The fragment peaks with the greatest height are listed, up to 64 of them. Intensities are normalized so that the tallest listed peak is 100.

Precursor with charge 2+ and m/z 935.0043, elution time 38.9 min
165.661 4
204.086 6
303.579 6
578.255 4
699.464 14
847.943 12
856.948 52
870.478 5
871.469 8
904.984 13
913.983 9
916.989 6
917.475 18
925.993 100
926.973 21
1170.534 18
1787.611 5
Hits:
* AQEEAGRLEADRLAALR	low, 60%
Observed mass: 1867.994 Da
Fragment annotation:
- y6, 699.464
- b16(2+), 847.943
- parent-H2O(2+), 925.993
- b11, 1170.534

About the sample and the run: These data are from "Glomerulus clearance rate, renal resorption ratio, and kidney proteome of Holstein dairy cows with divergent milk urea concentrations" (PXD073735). The biological source of the sample is Bos taurus. Sample details: strain: German Holstein; material: kidney cortex and medulla; medium: total mixed ration, 15% crude protein. Protein cleavage by trypsin. The data come from Q Exactive HF.